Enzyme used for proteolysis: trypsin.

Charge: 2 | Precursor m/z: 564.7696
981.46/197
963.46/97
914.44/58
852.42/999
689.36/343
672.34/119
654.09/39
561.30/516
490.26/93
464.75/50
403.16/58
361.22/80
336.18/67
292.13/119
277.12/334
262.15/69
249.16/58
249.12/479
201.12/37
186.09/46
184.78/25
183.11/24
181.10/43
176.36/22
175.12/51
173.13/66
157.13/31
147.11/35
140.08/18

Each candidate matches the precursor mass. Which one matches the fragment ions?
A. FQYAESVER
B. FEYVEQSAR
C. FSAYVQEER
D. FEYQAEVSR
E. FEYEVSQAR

It's D: FEYQAEVSR. In terms of matched b and y ions, the counts are 3 for A, 5 for B, 2 for C, 9 for D and 5 for E.

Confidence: almost certain, 99%
Peak assignments: 175.12 y1; 262.15 y2; 361.22 y3; 490.26 y4; 561.30 y5; 689.36 y6; 852.42 y7; 981.46 y8; 277.12 b2; 672.34 y6-NH3; 336.18 y6-H2O^2+; 963.46 y8-H2O; 249.12 a2; 292.13 YQ internal